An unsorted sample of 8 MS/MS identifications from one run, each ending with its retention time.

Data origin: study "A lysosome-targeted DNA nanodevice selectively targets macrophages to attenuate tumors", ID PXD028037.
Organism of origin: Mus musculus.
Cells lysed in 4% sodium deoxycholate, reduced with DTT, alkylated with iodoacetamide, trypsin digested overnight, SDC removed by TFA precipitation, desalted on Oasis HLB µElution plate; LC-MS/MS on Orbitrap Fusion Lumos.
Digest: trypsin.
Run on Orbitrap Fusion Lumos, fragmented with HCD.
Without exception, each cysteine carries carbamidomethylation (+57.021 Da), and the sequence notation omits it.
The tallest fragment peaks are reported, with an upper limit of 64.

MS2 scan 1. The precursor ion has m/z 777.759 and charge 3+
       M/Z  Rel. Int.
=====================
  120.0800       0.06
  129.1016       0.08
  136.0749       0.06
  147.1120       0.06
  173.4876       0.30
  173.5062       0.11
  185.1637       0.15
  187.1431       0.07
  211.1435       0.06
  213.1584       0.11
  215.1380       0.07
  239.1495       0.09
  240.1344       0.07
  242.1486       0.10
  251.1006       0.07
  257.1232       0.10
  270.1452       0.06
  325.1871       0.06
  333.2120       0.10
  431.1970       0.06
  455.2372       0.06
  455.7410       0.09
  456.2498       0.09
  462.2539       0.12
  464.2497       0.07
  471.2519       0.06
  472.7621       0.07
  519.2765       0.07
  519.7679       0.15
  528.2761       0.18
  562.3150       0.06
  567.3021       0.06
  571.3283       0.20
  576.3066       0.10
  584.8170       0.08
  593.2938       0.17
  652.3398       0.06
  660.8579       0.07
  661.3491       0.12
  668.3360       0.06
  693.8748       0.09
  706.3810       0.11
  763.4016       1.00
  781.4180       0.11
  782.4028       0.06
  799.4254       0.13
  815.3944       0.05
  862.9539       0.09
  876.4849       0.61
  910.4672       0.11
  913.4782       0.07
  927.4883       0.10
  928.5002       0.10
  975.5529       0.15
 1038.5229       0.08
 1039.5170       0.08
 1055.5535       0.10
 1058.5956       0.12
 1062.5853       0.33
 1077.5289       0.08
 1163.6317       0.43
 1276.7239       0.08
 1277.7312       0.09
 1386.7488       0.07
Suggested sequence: QKAQETLQQLTSVLGLMESVK (99%)
Peak labels: 147.1120: y1 | 333.2120: y3 | 462.2539: y4 | 593.2938: y5 | 706.3810: y6 | 763.4016: y7 | 876.4849: y8 | 975.5529: y9 | 1062.5853: y10 | 1163.6317: y11 | 1276.7239: y12 | 456.2498: b4 | 799.4254: b7 | 927.4883: b8 | 464.2497: b8(2+) | 1055.5535: b9 | 528.2761: b9(2+) | 584.8170: b10(2+) | 129.1016: y1-H2O | 1386.7488: y13-H2O | 693.8748: y13-H2O(2+) | 239.1495: b2-H2O | 240.1344: b2-NH3 | 120.0800: b2-H2O(2+) | 668.3360: b6-H2O | 781.4180: b7-H2O | 782.4028: b7-NH3 | 910.4672: b8-NH3 | 455.2372: b8-H2O(2+) | 455.7410: b8-NH3(2+) | 1038.5229: b9-NH3 | 519.2765: b9-H2O(2+) | 519.7679: b9-NH3(2+) | 576.3066: b10-NH3(2+) | 185.1637: int VL-CO | 187.1431: int TL-CO | 213.1584: int VL | 215.1380: int TL | 242.1486: int LQ | 257.1232: int QQ | 431.1970: int GLME | 471.2519: int TLQQ | 1277.7312: y12 isotope
Eluted at 174.6 min

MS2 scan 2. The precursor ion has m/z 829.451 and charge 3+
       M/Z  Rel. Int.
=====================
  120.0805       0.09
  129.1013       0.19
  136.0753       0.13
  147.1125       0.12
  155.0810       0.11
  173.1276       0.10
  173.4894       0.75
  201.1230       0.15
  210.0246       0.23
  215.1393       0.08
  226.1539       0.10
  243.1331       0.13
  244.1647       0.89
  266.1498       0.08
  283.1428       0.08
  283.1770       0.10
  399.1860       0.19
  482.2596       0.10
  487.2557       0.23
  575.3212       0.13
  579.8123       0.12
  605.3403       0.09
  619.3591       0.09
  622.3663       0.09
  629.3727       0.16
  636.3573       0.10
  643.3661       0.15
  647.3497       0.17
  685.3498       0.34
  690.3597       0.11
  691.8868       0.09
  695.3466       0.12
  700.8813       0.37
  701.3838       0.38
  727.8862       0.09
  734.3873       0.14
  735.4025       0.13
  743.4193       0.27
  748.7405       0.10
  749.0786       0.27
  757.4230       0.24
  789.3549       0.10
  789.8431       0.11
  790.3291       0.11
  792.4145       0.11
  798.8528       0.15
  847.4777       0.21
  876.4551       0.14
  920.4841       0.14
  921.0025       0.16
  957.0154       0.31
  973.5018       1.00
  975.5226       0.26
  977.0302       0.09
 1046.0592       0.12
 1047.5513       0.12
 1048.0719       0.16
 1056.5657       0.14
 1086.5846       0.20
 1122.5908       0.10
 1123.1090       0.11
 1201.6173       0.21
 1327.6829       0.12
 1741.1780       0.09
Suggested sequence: LEGPHLSLKGPGVDLPSVDLSMPK (99%)
Peak labels: 147.1125: y1 | 244.1647: y2 | 575.3212: y5 | 690.3597: y6 | 876.4551: y8 | 973.5018: y9 | 487.2557: y9(2+) | 1086.5846: y10 | 1201.6173: y11 | 727.8862: y14(2+) | 920.4841: y18(2+) | 977.0302: y19(2+) | 1122.5908: y22(2+) | 748.7405: y22(3+) | 243.1331: b2 | 647.3497: b6 | 734.3873: b7 | 847.4777: b8 | 643.3661: b13(2+) | 700.8813: b14(2+) | 757.4230: b15(2+) | 1056.5657: b21(2+) | 129.1013: y1-H2O | 226.1539: y2-H2O | 691.8868: b14-H2O(2+) | 1047.5513: b21-H2O(2+) | 1048.0719: b21-NH3(2+) | 215.1393: a2 | 619.3591: a6 | 155.0810: int GP | 173.1276: int LS-CO | 201.1230: int LS | 283.1770: int KGP | 399.1860: int PSVD | 482.2596: int PGVDL | 701.3838: b14(2+) isotope
Eluted at 143.2 min

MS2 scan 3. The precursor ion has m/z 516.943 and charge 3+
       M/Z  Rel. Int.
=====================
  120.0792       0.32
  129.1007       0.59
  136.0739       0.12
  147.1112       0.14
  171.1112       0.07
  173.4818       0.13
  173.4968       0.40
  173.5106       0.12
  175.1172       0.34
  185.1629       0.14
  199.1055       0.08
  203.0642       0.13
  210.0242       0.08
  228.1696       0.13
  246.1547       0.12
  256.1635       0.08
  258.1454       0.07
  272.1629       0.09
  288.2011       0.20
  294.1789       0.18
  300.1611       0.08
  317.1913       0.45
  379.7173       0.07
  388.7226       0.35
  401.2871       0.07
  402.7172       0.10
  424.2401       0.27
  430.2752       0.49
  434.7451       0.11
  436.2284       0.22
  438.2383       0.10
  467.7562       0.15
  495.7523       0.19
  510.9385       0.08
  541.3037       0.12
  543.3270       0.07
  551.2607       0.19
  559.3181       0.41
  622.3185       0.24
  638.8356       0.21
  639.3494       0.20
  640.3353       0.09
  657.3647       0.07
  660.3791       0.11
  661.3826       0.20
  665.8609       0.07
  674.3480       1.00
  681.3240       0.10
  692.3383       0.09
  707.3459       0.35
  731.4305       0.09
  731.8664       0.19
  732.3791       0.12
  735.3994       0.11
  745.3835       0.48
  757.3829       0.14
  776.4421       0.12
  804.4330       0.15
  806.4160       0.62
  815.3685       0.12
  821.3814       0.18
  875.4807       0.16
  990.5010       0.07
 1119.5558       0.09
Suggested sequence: SKRPTSFADELAAR (99%)
Peak labels: 175.1172: y1 | 246.1547: y2 | 317.1913: y3 | 430.2752: y4 | 559.3181: y5 | 674.3480: y6 | 745.3835: y7 | 657.3647: b6 | 804.4330: b7 | 402.7172: b7(2+) | 438.2383: b8(2+) | 990.5010: b9 | 495.7523: b9(2+) | 300.1611: y3-NH3 | 541.3037: y5-H2O | 199.1055: b2-NH3 | 639.3494: b6-H2O | 640.3353: b6-NH3 | 551.2607: b10-H2O(2+) | 776.4421: a7 | 510.9385: parent-H2O(3+) | 256.1635: int LAA | 120.0792: Imm-F
Eluted at 59.6 min

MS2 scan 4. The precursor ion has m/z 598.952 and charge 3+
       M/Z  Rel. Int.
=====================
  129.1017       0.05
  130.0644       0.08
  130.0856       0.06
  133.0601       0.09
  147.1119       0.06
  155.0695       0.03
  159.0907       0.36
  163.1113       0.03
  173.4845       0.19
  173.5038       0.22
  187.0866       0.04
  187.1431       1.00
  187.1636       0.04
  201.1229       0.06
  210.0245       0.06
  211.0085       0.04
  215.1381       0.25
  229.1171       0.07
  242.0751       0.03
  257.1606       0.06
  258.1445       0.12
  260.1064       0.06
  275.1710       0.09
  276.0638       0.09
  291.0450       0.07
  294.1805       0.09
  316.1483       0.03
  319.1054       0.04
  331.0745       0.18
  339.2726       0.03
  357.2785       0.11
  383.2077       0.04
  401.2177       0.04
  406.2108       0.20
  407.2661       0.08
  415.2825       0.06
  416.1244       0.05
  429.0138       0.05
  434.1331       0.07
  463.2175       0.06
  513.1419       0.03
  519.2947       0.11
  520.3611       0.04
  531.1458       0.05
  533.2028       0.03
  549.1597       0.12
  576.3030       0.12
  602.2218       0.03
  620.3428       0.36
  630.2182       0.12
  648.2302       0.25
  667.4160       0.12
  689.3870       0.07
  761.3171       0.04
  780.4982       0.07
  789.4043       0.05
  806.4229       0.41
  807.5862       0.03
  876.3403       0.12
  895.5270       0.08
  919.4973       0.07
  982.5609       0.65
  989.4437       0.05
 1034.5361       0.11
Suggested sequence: DCGTDVLDLWTLMQK (99%)
Peak labels: 147.1119: y1 | 275.1710: y2 | 406.2108: y3 | 519.2947: y4 | 620.3428: y5 | 806.4229: y6 | 919.4973: y7 | 1034.5361: y8 | 276.0638: b2 | 434.1331: b4 | 549.1597: b5 | 648.2302: b6 | 761.3171: b7 | 876.3403: b8 | 129.1017: y1-H2O | 130.0856: y1-NH3 | 257.1606: y2-H2O | 258.1445: y2-NH3 | 416.1244: b4-H2O | 531.1458: b5-H2O | 630.2182: b6-H2O | 316.1483: int TDV | 319.1054: int CGT | 383.2077: int LWT-H2O | 401.2177: int LWT | 159.0907: Imm-W
Eluted at 180.7 min

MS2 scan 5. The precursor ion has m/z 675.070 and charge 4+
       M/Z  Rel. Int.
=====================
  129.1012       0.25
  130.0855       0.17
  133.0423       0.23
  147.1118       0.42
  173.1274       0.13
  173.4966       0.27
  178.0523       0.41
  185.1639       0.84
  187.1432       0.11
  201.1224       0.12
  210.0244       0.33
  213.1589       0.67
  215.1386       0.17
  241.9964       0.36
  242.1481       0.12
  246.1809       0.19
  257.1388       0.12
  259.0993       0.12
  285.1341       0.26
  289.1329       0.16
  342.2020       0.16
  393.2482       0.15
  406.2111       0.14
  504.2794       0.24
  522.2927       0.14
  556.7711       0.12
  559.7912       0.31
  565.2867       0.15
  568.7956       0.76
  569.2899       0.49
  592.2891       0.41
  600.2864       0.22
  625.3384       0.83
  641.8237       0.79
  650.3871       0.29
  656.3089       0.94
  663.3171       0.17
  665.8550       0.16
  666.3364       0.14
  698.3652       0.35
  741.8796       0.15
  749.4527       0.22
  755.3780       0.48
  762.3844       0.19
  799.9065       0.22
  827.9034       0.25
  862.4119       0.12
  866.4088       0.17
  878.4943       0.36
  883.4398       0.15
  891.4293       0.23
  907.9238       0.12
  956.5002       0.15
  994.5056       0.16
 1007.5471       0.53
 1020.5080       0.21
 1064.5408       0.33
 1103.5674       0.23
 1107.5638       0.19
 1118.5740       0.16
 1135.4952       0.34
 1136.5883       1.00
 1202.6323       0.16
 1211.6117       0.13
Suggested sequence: KCPGGFSQHLAVISDGCQVSYCVK (99%)
Peak labels: 147.1118: y1 | 246.1809: y2 | 406.2111: y3 | 656.3089: y5 | 755.3780: y6 | 883.4398: y7 | 289.1329: b2 | 556.7711: b10(2+) | 592.2891: b11(2+) | 641.8237: b12(2+) | 698.3652: b13(2+) | 741.8796: b14(2+) | 827.9034: b16(2+) | 907.9238: b17(2+) | 129.1012: y1-H2O | 130.0855: y1-NH3 | 866.4088: y7-NH3 | 133.0423: Imm-C(cam)
Probable co-eluting peptide: VLEEEVKEFVK, 2+, precursor 674.87. Ions: 213.1589: b2 | 342.2020: b3 | 393.2482: y3 | 522.2927: y4 | 600.2864: b5 | 650.3871: y5 | 749.4527: y6 | 878.4943: y7 | 956.5002: b8 | 1007.5471: y8 | 1103.5674: b9 | 1136.5883: y9 | 1202.6323: b10
Eluted at 96.0 min

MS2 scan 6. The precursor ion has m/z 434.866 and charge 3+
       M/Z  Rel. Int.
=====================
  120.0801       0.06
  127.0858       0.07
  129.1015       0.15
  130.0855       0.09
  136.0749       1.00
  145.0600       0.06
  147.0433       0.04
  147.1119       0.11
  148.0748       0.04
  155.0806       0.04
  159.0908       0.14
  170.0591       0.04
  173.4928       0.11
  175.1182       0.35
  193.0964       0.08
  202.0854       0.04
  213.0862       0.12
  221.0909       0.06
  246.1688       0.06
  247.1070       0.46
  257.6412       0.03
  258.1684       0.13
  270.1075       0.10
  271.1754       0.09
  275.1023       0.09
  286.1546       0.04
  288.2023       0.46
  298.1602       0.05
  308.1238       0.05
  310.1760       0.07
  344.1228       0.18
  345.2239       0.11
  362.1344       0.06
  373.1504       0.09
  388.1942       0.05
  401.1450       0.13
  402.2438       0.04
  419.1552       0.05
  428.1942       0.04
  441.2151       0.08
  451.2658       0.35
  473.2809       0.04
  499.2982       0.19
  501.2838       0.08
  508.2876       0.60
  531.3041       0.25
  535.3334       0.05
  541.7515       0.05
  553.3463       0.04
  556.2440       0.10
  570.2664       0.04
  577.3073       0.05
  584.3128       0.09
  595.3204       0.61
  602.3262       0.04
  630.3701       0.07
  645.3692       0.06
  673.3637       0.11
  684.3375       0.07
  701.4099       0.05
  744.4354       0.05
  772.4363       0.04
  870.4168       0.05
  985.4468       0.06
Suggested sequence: YGPDWKDMYK (99%)
Peak labels: 147.1119: y1 | 310.1760: y2 | 441.2151: y3 | 556.2440: y4 | 684.3375: y5 | 870.4168: y6 | 985.4468: y7 | 541.7515: y8(2+) | 570.2664: y9(2+) | 221.0909: b2 | 129.1015: y1-H2O | 130.0855: y1-NH3 | 270.1075: y4-NH3(2+) | 193.0964: a2 | 136.0749: Imm-Y | 159.0908: Imm-W
Eluted at 85.0 min

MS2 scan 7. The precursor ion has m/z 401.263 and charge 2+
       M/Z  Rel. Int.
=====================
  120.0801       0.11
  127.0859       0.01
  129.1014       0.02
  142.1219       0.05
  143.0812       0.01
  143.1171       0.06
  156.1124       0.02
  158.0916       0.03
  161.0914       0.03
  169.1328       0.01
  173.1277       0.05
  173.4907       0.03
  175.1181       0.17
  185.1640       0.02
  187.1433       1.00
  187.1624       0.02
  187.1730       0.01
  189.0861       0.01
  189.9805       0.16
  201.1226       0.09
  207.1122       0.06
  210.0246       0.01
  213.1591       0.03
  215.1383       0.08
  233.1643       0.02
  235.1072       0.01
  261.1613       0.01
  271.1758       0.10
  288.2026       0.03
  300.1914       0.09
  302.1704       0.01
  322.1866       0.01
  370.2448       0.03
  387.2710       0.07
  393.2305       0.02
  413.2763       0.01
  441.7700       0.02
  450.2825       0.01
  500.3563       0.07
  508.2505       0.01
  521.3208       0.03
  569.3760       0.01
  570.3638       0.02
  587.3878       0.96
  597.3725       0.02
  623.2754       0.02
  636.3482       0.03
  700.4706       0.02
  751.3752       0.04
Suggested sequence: TISLVIR (99%)
Peak labels: 175.1181: y1 | 288.2026: y2 | 387.2710: y3 | 500.3563: y4 | 587.3878: y5 | 700.4706: y6 | 215.1383: b2 | 302.1704: b3 | 158.0916: y1-NH3 | 271.1758: y2-NH3 | 370.2448: y3-NH3 | 569.3760: y5-H2O | 570.3638: y5-NH3 | 187.1433: a2 | 173.1277: int IS-CO | 185.1640: int LV-CO | 201.1226: int IS | 213.1591: int LV | 300.1914: int SLV | 413.2763: int ISLV
Eluted at 94.8 min

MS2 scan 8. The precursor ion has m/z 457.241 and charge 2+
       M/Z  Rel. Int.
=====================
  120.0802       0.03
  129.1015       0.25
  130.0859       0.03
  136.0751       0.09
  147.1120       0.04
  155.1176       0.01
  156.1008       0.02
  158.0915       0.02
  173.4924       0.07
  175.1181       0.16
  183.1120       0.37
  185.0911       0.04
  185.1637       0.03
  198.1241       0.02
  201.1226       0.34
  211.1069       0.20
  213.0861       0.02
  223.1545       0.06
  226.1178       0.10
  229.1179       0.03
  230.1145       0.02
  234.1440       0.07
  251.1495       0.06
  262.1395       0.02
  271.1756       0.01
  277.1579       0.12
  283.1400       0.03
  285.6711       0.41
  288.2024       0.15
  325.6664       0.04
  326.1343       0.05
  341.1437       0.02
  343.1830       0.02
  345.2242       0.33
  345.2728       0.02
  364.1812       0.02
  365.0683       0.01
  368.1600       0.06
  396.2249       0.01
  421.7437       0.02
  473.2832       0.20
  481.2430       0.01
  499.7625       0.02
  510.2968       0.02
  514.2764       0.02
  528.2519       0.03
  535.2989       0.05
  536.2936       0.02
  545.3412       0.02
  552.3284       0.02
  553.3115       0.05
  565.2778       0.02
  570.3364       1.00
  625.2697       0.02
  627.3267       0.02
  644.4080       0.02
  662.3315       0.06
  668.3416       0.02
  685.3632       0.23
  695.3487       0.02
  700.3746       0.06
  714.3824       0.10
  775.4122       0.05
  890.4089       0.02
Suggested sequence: EVDPQGLR (99%)
Peak labels: 175.1181: y1 | 288.2024: y2 | 345.2242: y3 | 473.2832: y4 | 570.3364: y5 | 285.6711: y5(2+) | 685.3632: y6 | 343.1830: y6(2+) | 229.1179: b2 | 158.0915: y1-NH3 | 271.1756: y2-NH3 | 553.3115: y5-NH3 | 277.1579: y5-NH3(2+) | 668.3416: y6-NH3 | 211.1069: b2-H2O | 326.1343: b3-H2O | 201.1226: a2 | 185.0911: int DP-CO | 198.1241: int PQ-CO | 213.0861: int DP | 226.1178: int PQ | 283.1400: int PQG | 341.1437: int DPQ | 396.2249: int PQGL
Eluted at 40.8 min